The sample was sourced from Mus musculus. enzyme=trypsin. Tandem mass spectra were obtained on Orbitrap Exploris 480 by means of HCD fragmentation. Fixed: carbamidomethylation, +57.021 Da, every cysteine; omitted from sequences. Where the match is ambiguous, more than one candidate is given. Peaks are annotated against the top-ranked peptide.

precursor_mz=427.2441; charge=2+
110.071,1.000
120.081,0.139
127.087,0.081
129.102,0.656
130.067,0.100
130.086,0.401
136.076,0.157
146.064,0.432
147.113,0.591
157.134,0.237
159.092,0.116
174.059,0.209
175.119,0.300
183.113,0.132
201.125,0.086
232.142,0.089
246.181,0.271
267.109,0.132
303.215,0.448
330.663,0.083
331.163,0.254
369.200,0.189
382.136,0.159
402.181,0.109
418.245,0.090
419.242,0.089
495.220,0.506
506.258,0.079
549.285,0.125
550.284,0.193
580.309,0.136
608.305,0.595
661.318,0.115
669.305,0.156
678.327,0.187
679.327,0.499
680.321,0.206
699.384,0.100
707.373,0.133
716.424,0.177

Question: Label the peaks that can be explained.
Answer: y1 = 147.113; y2 = 246.181; y6 = 716.424; b2 = 267.109; b3 = 382.136; b4 = 495.220; b5 = 608.305; b6 = 707.373; y1-H2O = 129.102; y1-NH3 = 130.086; a5 = 580.309; H immonium = 110.071

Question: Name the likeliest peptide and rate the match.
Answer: HEDLIVK, near certain, 99%